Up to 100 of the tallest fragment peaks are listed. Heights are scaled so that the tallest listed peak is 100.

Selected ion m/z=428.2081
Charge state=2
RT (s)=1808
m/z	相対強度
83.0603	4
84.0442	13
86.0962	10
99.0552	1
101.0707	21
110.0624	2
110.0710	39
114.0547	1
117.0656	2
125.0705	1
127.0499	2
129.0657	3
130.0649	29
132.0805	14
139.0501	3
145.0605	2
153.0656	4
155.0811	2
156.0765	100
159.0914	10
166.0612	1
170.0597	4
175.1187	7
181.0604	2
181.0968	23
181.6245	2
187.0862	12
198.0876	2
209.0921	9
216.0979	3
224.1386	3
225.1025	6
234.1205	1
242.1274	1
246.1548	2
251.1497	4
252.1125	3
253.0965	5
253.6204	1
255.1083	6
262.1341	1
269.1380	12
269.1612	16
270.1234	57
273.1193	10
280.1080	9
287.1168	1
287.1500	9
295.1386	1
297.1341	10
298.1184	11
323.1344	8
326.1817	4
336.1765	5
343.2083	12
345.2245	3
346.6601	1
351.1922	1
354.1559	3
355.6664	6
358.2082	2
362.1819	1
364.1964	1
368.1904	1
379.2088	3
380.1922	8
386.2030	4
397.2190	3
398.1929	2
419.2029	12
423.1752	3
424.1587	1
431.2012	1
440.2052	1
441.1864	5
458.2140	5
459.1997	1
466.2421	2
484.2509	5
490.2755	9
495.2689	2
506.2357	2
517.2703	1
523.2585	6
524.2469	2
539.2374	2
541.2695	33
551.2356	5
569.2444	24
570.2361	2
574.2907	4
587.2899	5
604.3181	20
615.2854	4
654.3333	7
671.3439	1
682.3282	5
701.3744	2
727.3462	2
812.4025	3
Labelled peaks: y1 (156.0765) | y2 (269.1612) | y3 (397.2190) | y4 (484.2509) | y5 (541.2695) | y6 (727.3462) | b4 (459.1997) | y2-18 (251.1497) | y3-18 (379.2088) | y3-17 (380.1922) | y4-18 (466.2421) | y4-17^2+ (234.1205) | y5-18 (523.2585) | y5-17 (524.2469) | y5-18^2+ (262.1341) | y6-17^2+ (355.6664) | b2-18 (297.1341) | b2-17 (298.1184) | b3-18 (354.1559) | b4-18 (441.1864) | b5-18 (569.2444) | b5-17 (570.2361) | b6-18 (682.3282) | a1 (101.0707) | a2 (287.1500) | a4 (431.2012) | precursor-18^2+ (419.2029) | internal GS-28 (117.0656) | internal GS-18 (127.0499) | internal GS (145.0605) | internal SQ-18 (198.0876) | internal SQ (216.0979) | internal GSQ-18 (255.1083) | internal GSQ (273.1193) | internal GSQL (386.2030) | imm(Q-17) (84.0442) | imm(L/I) (86.0962) | imm(H) (110.0710) | imm(W) (159.0914)
Candidates, best first:
#1 QWGSQLH | near certain
Elemental formula: C38H54N12O11
Error: -2.2 ppm
Bond coverage: 6 of 6
Precursor neutral mass: 854.402 Da
Cleavage: one end was not made by the enzyme

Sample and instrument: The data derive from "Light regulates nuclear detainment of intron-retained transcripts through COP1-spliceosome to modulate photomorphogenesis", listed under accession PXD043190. Species: Arabidopsis thaliana. Proteins were proteolysed with trypsin. The peptide ions were fragmented by HCD; the mass spectrometer was Orbitrap Fusion.